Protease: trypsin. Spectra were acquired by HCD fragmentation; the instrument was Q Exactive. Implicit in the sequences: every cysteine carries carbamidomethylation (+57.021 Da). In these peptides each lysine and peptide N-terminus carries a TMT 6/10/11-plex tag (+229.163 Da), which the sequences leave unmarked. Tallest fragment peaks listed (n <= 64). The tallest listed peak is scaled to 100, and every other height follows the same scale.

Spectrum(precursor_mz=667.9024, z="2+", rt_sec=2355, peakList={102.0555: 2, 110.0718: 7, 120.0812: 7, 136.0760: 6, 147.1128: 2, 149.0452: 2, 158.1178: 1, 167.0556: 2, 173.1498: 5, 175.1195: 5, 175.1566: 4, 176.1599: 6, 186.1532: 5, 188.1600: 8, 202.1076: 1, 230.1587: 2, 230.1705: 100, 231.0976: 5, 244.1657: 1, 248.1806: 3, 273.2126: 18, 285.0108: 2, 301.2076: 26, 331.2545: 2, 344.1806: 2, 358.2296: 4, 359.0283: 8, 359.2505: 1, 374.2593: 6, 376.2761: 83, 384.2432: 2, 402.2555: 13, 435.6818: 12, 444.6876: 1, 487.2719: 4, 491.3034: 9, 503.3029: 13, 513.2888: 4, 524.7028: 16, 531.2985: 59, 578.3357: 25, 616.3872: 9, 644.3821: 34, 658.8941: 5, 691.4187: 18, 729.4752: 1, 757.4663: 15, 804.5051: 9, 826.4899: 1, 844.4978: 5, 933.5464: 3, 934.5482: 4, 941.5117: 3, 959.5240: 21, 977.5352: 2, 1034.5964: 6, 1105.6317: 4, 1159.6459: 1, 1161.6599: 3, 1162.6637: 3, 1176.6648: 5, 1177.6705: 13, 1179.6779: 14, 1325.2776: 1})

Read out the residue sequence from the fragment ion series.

In neutral form, the 2+ precursor at m/z 667.9024 has a mass of 1333.790 Da.

y ladder, read from the C-terminal end, beginning with water plus a proton (19.018):
y1 376.2761: +357.2583 = K(+229.16)
y2 491.3034: +115.0273 = D
y3 578.3357: +87.0323 = S
y4 691.4187: +113.0830 = L/I
y5 804.5051: +113.0864 = L/I
y6 933.5464: +129.0413 = E
y7 1034.5964: +101.0500 = T
Subtracting the last y ion from MH+: 300.20 = A with the terminal +229.16

b ions in order from the N-terminus, measured from a proton (1.007):
b1 301.2076: +300.2003 = A with the terminal +229.16
b2 402.2555: +101.0479 = T
b3 531.2985: +129.0430 = E
b4 644.3821: +113.0836 = L/I
b5 757.4663: +113.0842 = L/I
b6 844.4978: +87.0315 = S
b7 959.5240: +115.0262 = D
Between the last b ion and the whole peptide (MH+ - H2O): 357.26 = K(+229.16)

Answer: the peptide is ATEILSDK, with calculated mass 1333.786 Da. Telling L from I takes more than these masses.

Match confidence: 99%
Interpreted peaks: whole tag = 230.1705, y1 = 376.2761, b3 = 531.2985, b4 = 644.3821, b1 = 301.2076, y3 = 578.3357, b7 = 959.5240, a1 = 273.2126, y4 = 691.4187, b5 = 757.4663, b2 = 402.2555, a3 = 503.3029, y5 = 804.5051, y2 = 491.3034, a4 = 616.3872, a2 = 374.2593, y7 = 1034.5964, prec-H2O^2 = 658.8941, b6 = 844.4978, internal TE = 231.0976, b3-H2O = 513.2888, b7-H2O = 941.5117, y6 = 933.5464, internal TEI = 344.1806, b2-H2O = 384.2432, E immonium = 102.0555, a5 = 729.4752, y1-NH3 = 359.2505, b6-H2O = 826.4899